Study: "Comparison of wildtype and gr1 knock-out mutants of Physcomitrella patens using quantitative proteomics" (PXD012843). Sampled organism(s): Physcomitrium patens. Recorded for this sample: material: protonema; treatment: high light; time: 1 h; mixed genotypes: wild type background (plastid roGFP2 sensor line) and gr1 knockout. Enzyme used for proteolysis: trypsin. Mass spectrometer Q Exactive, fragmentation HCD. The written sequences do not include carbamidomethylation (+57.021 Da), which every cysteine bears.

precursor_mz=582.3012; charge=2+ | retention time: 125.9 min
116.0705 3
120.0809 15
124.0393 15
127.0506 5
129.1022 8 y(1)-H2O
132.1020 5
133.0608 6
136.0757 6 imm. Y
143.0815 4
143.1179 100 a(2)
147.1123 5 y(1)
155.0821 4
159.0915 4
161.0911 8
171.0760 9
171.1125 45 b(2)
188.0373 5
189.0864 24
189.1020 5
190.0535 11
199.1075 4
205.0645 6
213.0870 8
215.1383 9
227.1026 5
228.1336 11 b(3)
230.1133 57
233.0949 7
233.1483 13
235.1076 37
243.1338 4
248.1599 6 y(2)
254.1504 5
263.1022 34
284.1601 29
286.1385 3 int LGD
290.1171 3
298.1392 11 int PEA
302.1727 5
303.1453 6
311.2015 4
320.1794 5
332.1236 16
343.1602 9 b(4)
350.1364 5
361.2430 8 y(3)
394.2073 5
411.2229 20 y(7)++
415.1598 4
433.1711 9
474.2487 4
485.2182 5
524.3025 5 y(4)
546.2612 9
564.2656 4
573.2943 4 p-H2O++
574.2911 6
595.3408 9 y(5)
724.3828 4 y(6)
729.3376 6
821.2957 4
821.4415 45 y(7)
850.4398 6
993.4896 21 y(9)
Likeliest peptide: GLGDPEAYLTK
Probability: 0.99
Lower-ranked matches: none
Modifications: none
Elemental formula: C52H82N12O18
Calculated monoisotopic mass: 1162.5870 Da
Cleavages seen: 9 of 10
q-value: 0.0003
Order not fixed by the main ion series: G1-L2